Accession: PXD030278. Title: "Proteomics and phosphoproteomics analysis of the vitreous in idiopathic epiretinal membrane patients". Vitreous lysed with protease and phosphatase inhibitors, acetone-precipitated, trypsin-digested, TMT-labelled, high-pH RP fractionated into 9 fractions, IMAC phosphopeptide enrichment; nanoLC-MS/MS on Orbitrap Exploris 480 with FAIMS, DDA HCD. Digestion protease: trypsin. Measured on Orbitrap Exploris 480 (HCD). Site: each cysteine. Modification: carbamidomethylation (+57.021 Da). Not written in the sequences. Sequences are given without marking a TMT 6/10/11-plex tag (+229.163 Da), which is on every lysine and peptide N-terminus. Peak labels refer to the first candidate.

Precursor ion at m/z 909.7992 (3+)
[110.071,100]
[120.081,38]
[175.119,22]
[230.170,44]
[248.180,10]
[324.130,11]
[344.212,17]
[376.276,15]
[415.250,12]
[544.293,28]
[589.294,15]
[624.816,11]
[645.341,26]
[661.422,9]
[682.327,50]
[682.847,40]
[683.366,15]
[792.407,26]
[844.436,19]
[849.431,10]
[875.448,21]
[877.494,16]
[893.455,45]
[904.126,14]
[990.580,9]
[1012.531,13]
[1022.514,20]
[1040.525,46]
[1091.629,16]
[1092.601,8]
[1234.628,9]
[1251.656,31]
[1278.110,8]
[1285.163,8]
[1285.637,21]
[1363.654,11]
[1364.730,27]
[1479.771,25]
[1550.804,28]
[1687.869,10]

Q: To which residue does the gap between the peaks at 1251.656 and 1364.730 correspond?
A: Observed difference: 113.074. Matching residue: leucine or isoleucine (L/I). Residue mass: 113.084.

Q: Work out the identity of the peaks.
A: 110.071 imm H; 120.081 imm F; 175.119 y1; 230.170 whole tag; 324.130 int(HAD); 344.212 b1; 415.250 b2; 544.293 b3; 589.294 b8 2+; 624.816 b9 2+; 645.341 b4; 661.422 y3; 682.327 b10 2+; 792.407 b5; 844.436 y12 2+; 875.448 b6-H2O; 877.494 y5; 893.455 b6; 904.126 precursor-NH3 3+; 990.580 y6; 1012.531 a7; 1022.514 b7-H2O; 1040.525 b7; 1091.629 y7; 1234.628 y8-NH3; 1251.656 y8; 1363.654 b10; 1364.730 y9; 1479.771 y10; 1550.804 y11; 1687.869 y12

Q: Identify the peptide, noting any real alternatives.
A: NAETFTFHADICTLSEKER [0.99]